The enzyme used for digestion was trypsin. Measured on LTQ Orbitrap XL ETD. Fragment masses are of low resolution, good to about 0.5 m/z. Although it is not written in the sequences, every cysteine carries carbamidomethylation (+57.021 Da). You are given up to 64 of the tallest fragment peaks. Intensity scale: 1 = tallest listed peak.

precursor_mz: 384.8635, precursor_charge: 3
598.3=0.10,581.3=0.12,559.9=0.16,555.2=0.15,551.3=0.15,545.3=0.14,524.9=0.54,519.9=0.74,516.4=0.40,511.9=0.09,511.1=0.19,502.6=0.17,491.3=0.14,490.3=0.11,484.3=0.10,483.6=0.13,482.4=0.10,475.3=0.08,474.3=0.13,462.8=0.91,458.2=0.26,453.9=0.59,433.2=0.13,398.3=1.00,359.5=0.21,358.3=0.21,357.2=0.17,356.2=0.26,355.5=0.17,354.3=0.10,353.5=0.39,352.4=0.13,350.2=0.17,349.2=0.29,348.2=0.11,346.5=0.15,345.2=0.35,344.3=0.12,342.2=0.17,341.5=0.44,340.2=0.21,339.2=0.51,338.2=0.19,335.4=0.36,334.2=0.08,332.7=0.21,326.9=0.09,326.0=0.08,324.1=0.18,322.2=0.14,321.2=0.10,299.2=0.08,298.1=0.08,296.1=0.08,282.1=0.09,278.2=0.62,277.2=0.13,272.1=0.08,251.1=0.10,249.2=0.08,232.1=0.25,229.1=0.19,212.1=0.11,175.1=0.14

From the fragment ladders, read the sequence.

A neutral mass of 1151.569 Da follows from the precursor at m/z 384.8635 with charge 3+.

y-ion ladder, read starting at the C-terminus, from H2O plus a proton (19.018):
y1 175.1: +156.1 = R
y2 232.1: +57.0 = G
y3 345.2: +113.1 = L/I
y4 474.3: +129.1 = E
y5 545.3: +71.0 = A
From the last y ion to the whole peptide (MH+): 607.3 = an open gap

b ions in order from the N-terminus, measured from a proton (1.007):
b2 229.1: +228.1 = a gap that fits D + L/I, or E + V, or M + P, or N + N (order open)
b3 358.3: +129.2 = E

Given the precursor mass, the b ion at 358.3 and the y ion at 545.3 break bonds that are 250.0 apart: a gap that fits H + L/I, or S + Y (order open)

Sequence with mass gaps: [228.1]E[250.0]AELGR. L stands for leucine or isoleucine, which have the same mass.

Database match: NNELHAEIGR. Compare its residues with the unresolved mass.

NN accounts for the 228.1 gap (calc. 228.086).
LH accounts for the 250.0 gap (calc. 250.143).
Peptide mass: 1151.568 Da (calculated).

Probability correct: 0.99
Fragment matches: y1 (175.1), b2 (229.1), y2 (232.1), y6^2 (341.5), y3 (345.2), b3 (358.3), y7^2 (398.3), y8^2 (462.8), y4 (474.3), y9^2 (519.9), y5 (545.3)